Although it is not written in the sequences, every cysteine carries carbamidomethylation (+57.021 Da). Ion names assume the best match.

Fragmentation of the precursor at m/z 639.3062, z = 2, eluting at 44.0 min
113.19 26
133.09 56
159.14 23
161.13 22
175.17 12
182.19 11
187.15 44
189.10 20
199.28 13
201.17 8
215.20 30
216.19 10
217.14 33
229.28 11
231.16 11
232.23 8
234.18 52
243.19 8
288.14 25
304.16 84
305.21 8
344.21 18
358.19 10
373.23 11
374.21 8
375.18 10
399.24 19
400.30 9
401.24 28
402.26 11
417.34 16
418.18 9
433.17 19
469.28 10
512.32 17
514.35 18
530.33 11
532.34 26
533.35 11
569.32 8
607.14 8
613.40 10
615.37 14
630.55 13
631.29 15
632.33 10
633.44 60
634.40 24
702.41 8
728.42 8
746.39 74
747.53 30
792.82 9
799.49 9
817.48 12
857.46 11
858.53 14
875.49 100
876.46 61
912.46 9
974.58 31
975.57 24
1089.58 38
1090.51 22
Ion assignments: y1 +R at 175.17; y3 +EE at 433.17; y4 +V at 532.34; y5 +T at 633.44; y7 +EL at 875.49; y8 +V at 974.58; y9 +D at 1089.58; b2 +GM at 189.10; y5-H2O at 615.37; y7-H2O at 857.46; a2 at 161.13; a4 at 375.18; a8 at 817.48; b3 or y2 at 304.16; y4-H2O or b5-H2O at 514.35; b7-H2O or y6-H2O at 728.42; y6 or b7 at 746.39; precursor-H2O^2 at 630.55; y4 13C at 533.35; y5 13C at 634.40; y7 13C at 876.46; y8 13C at 975.57; y9 13C at 1090.51
Suggested sequence: GMDVELTVEER
Estimated probability: 99%
Chemical formula: C52H88N14O21S | Share of listed intensity explained: 51% | Cleavages seen: 7 of 10 | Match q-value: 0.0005 | Source protein: 14-3-3 protein epsilon (YWHAE, P62258) | Location: 32-42 | Organism: Homo sapiens | Neutral mass: 1276.598 Da | Termini: one end was not made by the enzyme

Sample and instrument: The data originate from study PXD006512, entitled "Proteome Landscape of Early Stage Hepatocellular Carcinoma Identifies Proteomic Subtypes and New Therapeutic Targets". The sample was prepared from Homo sapiens. Proteins were cut into peptides with trypsin. Which instrument and fragmentation? Orbitrap Fusion and HCD. Fragment tolerance: 0.5 m/z.